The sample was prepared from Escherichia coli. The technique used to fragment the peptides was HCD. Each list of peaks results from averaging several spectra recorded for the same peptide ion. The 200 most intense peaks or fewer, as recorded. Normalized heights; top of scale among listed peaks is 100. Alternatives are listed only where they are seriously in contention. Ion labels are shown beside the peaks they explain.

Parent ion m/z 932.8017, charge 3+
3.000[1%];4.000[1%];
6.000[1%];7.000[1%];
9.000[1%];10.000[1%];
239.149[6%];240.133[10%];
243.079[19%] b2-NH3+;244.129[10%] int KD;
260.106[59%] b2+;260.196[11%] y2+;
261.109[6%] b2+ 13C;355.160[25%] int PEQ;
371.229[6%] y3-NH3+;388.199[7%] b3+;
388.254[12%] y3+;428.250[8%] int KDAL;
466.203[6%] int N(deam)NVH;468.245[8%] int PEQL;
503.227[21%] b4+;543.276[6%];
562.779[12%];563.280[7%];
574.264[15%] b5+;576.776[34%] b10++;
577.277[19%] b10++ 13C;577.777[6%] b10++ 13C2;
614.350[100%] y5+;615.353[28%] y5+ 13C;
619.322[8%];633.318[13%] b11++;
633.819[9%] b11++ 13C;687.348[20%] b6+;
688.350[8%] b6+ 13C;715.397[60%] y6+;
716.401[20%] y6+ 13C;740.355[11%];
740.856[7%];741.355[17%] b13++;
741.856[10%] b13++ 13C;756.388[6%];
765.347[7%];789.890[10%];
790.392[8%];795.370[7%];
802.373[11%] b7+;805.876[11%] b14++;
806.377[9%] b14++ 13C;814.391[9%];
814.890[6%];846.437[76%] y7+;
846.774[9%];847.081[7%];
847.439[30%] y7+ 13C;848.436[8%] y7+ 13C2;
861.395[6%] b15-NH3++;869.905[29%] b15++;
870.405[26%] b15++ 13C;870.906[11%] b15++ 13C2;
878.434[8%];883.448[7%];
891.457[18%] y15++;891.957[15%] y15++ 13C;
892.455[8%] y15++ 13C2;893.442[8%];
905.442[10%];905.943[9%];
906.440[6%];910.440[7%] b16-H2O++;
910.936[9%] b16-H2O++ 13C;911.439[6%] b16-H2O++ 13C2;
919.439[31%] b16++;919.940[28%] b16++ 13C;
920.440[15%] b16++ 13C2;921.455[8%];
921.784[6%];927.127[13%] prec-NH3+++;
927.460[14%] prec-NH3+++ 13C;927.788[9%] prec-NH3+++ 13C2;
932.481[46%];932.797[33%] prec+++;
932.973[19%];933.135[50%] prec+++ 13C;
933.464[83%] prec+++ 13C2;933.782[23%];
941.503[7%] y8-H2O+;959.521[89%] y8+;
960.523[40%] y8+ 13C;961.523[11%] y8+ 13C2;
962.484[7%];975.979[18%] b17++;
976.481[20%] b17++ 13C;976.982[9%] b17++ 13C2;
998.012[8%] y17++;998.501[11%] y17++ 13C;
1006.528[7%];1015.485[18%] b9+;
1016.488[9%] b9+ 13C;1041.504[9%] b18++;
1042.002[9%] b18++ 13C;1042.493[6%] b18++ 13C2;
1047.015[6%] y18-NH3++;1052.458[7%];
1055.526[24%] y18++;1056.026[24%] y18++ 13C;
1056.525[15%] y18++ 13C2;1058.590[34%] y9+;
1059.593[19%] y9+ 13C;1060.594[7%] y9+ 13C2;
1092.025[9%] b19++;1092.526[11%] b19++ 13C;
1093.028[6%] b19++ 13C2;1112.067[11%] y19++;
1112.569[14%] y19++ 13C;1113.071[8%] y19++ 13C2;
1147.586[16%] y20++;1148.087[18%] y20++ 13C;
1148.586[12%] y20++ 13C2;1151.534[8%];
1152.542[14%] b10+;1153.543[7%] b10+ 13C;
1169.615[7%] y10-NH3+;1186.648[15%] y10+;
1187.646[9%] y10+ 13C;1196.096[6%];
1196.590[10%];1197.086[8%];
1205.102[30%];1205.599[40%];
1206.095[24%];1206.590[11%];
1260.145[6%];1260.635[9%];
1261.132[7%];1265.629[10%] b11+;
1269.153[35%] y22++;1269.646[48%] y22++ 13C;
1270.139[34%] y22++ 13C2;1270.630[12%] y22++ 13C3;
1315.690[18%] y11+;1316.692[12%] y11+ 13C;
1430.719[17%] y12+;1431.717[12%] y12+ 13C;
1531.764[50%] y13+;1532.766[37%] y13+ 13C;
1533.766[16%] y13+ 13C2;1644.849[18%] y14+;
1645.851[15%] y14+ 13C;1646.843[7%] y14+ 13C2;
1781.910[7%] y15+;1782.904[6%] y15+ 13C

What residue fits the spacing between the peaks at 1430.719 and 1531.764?
The step is 101.045; threonine (T) has residue mass 101.048 and matches it.

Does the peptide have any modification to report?
Yes. Mods: deamidation on N7.

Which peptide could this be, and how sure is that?
MQKDALN(deam)NVHITDEQVLMTPEQLK
Conf.: 95%
Other possibilities: MQKDALNN(deam)VHITDEQVLMTPEQLK [5%]